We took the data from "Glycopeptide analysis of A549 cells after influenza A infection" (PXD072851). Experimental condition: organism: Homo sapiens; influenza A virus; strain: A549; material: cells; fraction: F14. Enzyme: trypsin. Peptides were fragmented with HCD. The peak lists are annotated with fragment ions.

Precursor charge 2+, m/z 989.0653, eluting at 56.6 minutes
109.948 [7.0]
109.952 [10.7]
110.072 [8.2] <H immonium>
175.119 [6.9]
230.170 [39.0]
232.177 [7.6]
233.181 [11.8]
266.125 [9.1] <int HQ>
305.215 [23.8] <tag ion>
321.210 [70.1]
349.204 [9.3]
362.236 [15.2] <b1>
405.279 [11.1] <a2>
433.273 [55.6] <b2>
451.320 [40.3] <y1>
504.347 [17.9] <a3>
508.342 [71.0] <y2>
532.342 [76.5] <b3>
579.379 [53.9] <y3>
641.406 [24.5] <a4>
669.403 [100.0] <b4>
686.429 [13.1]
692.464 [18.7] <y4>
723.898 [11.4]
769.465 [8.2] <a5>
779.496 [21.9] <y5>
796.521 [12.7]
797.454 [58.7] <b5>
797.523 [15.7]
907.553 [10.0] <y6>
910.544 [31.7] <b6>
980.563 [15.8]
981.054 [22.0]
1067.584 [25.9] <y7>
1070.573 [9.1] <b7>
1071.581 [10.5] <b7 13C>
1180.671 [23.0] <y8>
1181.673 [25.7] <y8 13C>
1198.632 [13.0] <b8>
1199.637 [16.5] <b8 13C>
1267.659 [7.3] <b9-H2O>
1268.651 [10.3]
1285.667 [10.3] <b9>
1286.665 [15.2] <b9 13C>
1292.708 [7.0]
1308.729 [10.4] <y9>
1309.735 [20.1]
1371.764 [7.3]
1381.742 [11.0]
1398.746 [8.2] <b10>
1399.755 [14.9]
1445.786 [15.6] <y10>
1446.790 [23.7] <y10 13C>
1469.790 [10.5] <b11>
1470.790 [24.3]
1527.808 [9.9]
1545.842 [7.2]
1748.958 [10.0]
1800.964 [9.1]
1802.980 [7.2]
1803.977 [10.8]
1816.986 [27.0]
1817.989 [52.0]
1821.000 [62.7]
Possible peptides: {"[TMTpro]-GAVHQLC[Carbamidomethyl]QSLAGK[TMTpro]": 0.99}
Modified residues: a TMTpro tag on the N-terminus, carbamidomethylation on C7 and a TMTpro tag on K13
Elemental formula: C73[13C]14H147N21[15N]4O24S
Monoisotopic mass: 1976.1123 Da
Error: +1.9 ppm
Matched intensity: 62%
Protein: Dihydropteridine reductase (QDPR, P09417)
Organism: Homo sapiens
Order not shown by the fragments: none